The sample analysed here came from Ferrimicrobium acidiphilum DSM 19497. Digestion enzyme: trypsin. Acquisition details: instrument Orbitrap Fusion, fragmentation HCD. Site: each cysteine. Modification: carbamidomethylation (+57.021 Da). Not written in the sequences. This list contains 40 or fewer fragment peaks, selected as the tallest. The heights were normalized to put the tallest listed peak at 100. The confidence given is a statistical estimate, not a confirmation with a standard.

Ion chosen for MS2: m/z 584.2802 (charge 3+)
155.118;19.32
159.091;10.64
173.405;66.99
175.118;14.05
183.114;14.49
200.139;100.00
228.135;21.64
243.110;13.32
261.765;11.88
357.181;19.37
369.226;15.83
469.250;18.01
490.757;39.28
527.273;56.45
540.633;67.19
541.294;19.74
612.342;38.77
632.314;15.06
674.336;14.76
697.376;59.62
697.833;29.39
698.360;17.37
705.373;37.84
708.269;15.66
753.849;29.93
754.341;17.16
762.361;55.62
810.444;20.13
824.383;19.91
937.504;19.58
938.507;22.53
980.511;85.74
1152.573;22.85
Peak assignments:
200.139,a2
980.511,y9
697.376,y7
527.273,y5
762.361,y14(2+)
490.757,y9(2+)
753.849,y14-NH3(2+)
697.833,y13(2+)
1152.573,y11
228.135,b2
357.181,b3
175.118,y1
243.110,int(NQ)
159.091,imm(W)
Likeliest peptide: NIENQGDPWGLGASHR 90%
PTMs: none | Chemical formula: C74H111N25O25 | Theoretical neutral mass: 1749.8183 Da | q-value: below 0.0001 | Protein's organism: Ferrimicrobium acidiphilum | Observed mass: 1749.819 Da | Order not shown by the fragments: N1-I2, N4-Q5, G6-D7, P8-W9, G10-L11, G12-H15